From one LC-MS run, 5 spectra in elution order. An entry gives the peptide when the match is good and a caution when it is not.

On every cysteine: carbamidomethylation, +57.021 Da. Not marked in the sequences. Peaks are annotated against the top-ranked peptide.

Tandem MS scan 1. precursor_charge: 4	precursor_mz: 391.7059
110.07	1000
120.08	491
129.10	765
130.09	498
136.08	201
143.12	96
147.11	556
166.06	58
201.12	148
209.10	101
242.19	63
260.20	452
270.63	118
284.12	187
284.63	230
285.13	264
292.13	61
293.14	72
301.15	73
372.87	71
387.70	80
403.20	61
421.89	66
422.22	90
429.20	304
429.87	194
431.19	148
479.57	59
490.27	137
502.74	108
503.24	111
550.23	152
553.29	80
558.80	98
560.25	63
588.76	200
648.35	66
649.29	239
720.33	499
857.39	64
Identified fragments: y1 +K = 147.11 | y2 +L = 260.20 | y8^2 = 490.27 | y9^2 +H = 558.80 | y9^3 = 372.87 | y10^3 +F = 421.89 | b3 +KGN[Deamidated] = 301.15 | b5^2 +FH = 293.14 | y1-18 = 129.10 | y1-17 = 130.09 | y2-18 = 242.19 | b3-17 = 284.12 | b4-17 = 431.19 | b5-17^2 = 284.63 | int HA = 209.10 | int FH = 285.13 | int YRDD = 550.23 | imm H = 110.07 | imm F = 120.08 | imm Y = 136.08 | y10^3 13C = 422.22
Top candidate: KGN[Deamidated]FHAVYRDDLK
Estimated probability: 90%
Explained intensity: 69%

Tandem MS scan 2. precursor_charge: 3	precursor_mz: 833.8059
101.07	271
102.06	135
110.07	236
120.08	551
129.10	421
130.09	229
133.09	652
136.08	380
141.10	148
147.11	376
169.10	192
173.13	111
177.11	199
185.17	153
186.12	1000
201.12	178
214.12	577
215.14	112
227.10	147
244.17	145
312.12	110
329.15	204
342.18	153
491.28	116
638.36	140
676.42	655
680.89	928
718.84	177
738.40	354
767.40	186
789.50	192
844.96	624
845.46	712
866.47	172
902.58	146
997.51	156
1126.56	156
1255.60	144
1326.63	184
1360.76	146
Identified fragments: y1 +K = 147.11 | y5 = 676.42 | y6 +L = 789.50 | y7 +L = 902.58 | y11 = 1360.76 | y11^2 = 680.89 | y12^2 +D = 738.40 | y14^2 +NV = 844.96 | y1-18 = 129.10 | y1-17 = 130.09 | int NVD = 329.15 | imm E = 102.06 | imm Y = 136.08 | y14^2 13C = 845.46
Top candidate: GRKVIEKNVDPETMLLPYLRK
Estimated probability: 90%
Explained intensity: 46%

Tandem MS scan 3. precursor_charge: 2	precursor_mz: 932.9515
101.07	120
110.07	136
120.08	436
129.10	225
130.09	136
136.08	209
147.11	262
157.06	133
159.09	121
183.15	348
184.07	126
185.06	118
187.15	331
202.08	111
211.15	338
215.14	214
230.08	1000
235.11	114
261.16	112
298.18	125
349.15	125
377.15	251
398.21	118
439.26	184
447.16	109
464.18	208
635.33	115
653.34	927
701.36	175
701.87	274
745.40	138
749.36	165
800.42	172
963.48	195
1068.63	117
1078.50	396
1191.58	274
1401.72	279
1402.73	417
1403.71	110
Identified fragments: y1 +K = 147.11 | y2 +N = 261.16 | y3 +H = 398.21 | y6 +PGT = 653.34 | y8 +YF = 963.48 | y9 +D = 1078.50 | y10 +I = 1191.58 | y12 +PI = 1401.72 | y12^2 = 701.36 | b2 +NN[Deamidated] = 230.08 | b3 +F = 377.15 | b4 +S = 464.18 | y1-18 = 129.10 | y1-17 = 130.09 | y6-18 = 635.33 | b4-17 = 447.16 | a2 = 202.08 | a3 = 349.15 | int PI-28 = 183.15 | int PI = 211.15 | int FS = 235.11 | int SPI = 298.18 | int PIID = 439.26 | imm H = 110.07 | imm F = 120.08 | imm Y = 136.08 | y12^2 13C = 701.87 | y12 13C = 1402.73
Top candidate: NN[Deamidated]FSPIIDYFPGTHNK
Estimated probability: 65%
Lower-ranked matches: N[Deamidated]NFSPIIDYFPGTHNK, 30%

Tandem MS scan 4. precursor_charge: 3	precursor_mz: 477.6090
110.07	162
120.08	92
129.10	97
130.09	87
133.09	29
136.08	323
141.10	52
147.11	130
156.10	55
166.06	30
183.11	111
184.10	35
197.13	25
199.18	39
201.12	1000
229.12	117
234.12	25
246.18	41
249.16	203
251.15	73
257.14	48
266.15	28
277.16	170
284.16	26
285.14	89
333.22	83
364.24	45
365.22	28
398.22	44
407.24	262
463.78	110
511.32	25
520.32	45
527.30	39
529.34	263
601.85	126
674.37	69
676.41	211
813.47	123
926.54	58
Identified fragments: y1 +K = 147.11 | y2 +V = 246.18 | y3 +S = 333.22 | y5 +PV = 529.34 | y6 +F = 676.41 | y7 +H = 813.47 | y7^2 = 407.24 | y8 +I = 926.54 | y8^2 = 463.78 | y9^2 +L = 520.32 | y10^2 +Y = 601.85 | b2 +DL = 229.12 | y1-18 = 129.10 | y1-17 = 130.09 | a2 = 201.12 | int PV = 197.13 | int LY-28 = 249.16 | int IH = 251.15 | int HF-28 = 257.14 | int PVS-18 = 266.15 | int LY = 277.16 | int PVS = 284.16 | int HF = 285.14 | int LIH = 364.24 | int IHF = 398.22 | int YLIH = 527.30 | imm H = 110.07 | imm F = 120.08 | imm Y = 136.08
Top candidate: DLYLIHFPVSVK
Estimated probability: 99%
Explained intensity: 89%

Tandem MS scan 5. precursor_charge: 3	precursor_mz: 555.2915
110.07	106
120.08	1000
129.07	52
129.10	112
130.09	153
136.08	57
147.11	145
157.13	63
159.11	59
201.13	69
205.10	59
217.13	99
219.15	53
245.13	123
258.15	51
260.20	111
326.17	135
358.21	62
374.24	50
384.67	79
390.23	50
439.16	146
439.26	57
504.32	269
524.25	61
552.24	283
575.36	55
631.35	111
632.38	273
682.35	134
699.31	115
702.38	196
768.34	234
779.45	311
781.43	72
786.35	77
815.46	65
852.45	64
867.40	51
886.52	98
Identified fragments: y1 +K = 147.11 | y2 +L = 260.20 | y4 +PF = 504.32 | y5 +A = 575.36 | y6 +G = 632.38 | y7 +F = 779.45 | y7^2 = 390.23 | b4 = 439.16 | b5 +L = 552.24 | b6 +F = 699.31 | b7 +S = 786.35 | y1-18 = 129.10 | y1-17 = 130.09 | b7-18 = 768.34 | b7-18^2 = 384.67 | b8-18 = 867.40 | a5 = 524.25 | int GA = 129.07 | int FG = 205.10 | int PF-28 = 217.13 | int PF = 245.13 | int PFL = 358.21 | imm H = 110.07 | imm F = 120.08
Top candidate: HGDELFSVFGAPFLK
Estimated probability: 99%
Explained intensity: 75%

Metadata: organism=Homo sapiens. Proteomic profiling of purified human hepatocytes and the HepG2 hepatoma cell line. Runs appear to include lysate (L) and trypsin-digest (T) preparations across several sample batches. Sample details: method: Q Exactive, LC-MS/MS. Fragmentation | HCD.